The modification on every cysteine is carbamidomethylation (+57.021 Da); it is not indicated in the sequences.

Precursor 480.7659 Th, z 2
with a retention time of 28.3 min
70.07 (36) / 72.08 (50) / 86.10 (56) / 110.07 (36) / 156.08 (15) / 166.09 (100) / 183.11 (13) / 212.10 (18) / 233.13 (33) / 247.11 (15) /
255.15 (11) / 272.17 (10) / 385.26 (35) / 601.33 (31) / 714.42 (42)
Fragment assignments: {"y(2) +PR": 272.17, "y(3) +I": 385.26, "y(5) +TD": 601.33, "y(6) +L": 714.42, "b(2) +VM[+15.9949]": 247.11, "y(2)-NH3": 255.15, "b(2)-CH4SO": 183.11, "imm(P)": 70.07, "imm(V)": 72.08, "imm(L/I)": 86.10}
Possible sequences:
  VM[+15.9949]LTDIPR, 0.99
Molecular formula: C41H73N11O13S
Precursor error: +6.5 ppm
Share of listed intensity explained: 60%
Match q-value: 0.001
Protein: Cyclic di-AMP receptor B (darB, O31698)
Protein positions: 89-96
Protein's organism: Bacillus subtilis
Measured neutral mass: 959.517 Da
Cleavage: one end was not made by the enzyme
Order taken from the database: V1-M2, T4-D5, P7-R8

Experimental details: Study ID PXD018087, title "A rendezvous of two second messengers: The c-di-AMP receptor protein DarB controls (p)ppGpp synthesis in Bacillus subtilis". The sample originates from Bacillus subtilis subsp. subtilis str. 168. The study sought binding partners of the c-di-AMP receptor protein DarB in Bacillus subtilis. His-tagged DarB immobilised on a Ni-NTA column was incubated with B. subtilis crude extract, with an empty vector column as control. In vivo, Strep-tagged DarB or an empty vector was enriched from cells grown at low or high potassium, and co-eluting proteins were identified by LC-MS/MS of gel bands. Conditions of this sample: strain: 168; material: affinity pull-down eluate; extract: SDS-PAGE gel band, in-gel trypsin digest. The peptides result from digestion with trypsin. These are HCD spectra.